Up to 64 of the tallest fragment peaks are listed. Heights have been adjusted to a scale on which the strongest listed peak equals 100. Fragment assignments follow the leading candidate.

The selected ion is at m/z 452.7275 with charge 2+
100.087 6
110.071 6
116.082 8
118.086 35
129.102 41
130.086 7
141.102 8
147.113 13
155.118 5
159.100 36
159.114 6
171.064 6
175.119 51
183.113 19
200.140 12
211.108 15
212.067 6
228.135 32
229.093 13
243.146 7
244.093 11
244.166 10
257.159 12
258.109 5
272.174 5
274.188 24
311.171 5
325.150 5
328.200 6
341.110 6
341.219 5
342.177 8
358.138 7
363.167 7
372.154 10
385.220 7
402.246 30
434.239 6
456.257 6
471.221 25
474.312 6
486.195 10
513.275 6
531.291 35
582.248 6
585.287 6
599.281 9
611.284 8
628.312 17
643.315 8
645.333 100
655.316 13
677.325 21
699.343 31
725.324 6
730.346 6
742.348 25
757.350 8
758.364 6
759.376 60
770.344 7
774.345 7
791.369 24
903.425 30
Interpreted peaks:
* 175.119 = y1
* 200.140 = a3
* 228.135 = b3
* 325.150 = b4-NH3
* 342.177 = b4
* 434.239 = y4
* 471.221 = b5
* 677.325 = y6
* 730.346 = b8
Candidate sequences:
- VAGNETSAR (confidence 50%)
- LNVGMENK (confidence 10%)
- another sequence or form (confidence 40%)
The evidence is split between these peptides.
Neutral mass: 903.440 Da

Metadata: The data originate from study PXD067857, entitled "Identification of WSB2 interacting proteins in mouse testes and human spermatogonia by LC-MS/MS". Species listed for the study: Homo sapiens and Mus musculus. Recorded for this sample: material: spermatogonia cell line lysate; treatment: anti-WSB2 pull-down. Cleaved with trypsin. The mass spectrometer used for acquisition was Orbitrap Fusion Lumos. Processing: isotope clusters collapsed and converted to charge 1; other peaks left as measured.